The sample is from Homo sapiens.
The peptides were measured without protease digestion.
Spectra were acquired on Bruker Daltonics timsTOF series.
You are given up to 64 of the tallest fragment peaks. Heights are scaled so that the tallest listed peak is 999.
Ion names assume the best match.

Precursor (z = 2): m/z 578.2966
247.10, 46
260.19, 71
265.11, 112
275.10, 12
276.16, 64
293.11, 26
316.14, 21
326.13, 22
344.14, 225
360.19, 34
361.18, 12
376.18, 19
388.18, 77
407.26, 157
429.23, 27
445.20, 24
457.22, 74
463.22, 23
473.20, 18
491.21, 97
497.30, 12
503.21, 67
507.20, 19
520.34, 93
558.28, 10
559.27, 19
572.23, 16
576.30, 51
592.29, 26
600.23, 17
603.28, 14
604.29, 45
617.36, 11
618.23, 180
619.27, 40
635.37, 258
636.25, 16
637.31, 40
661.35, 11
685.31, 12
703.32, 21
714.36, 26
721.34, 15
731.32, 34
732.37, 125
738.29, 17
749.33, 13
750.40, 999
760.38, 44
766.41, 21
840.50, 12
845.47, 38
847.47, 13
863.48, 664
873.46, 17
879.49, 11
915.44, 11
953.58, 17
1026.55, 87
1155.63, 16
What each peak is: y6 (750.40); y7 (863.48); y5 (635.37); IDD internal (344.14); b5-H2O (618.23); y3 (407.26); a2 (265.11); DDLF internal (491.21); y4 (520.34); y8 (1026.55); b3-H2O (388.18); IDDL internal (457.22); y2 (260.19); b4-H2O (503.21); FK internal (276.16); y7-H2O (845.47); b6-H2O (731.32); b2 (293.11); YIDD internal (507.20); DLF internal (376.18); b5 (636.25); a6 (721.34); b6 (749.33); b2-H2O (275.10); y5-H2O (617.36)
Proposed peptide: EYIDDLFKL
Match probability: 0.99
Runners-up: nothing close
Modified residues: none
Elemental formula: C55H82N10O17
Calculated monoisotopic mass: 1154.5859 Da
Error: -6.3 ppm
Intensity explained: 79%
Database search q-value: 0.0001
Residues the ladder does not order: K8-L9